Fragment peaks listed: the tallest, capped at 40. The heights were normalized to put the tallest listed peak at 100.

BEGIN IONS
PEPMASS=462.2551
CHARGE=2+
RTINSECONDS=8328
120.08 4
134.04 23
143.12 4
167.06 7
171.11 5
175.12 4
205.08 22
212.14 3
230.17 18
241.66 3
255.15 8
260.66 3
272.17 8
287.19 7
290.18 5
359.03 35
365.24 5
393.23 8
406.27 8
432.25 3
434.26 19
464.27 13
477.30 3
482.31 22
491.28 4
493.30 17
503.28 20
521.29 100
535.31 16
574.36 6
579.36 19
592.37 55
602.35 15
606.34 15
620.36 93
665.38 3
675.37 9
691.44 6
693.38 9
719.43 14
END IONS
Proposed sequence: [+229.1629]-GFSVVAD - 0.99
Molecular formula: C39[13C]4H67N8[15N]O13
Backbone bonds with an ion: 6 of 6
Source protein: LIM and SH3 domain protein 1 (LASP1, Q14847)
Protein's organism: Homo sapiens
Precursor neutral mass: 922.496 Da
Specificity: one end was not made by the enzyme
Explained peaks: 134.04 -> y1, 205.08 -> y2, 287.19 -> b1, 434.26 -> b2, 521.29 -> b3, 620.36 -> b4, 719.43 -> b5, 503.28 -> b3-H2O, 602.35 -> b4-H2O, 406.27 -> a2, 493.30 -> a3, 592.37 -> a4, 691.44 -> a5, 143.12 -> int. VA-CO, 171.11 -> int. VA, 120.08 -> F immonium, 230.17 -> tag ion

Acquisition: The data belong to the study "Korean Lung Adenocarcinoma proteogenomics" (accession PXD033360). Source species: Homo sapiens. Conditions of this sample: material: lung tissue; clinical group: never-smoker lung adenocarcinoma without EGFR or ALK alteration; extract: tryptic peptides, high-pH reversed-phase fraction, global proteome; fraction: 10. Protease for the digest: trypsin. Setup: Q Exactive, HCD.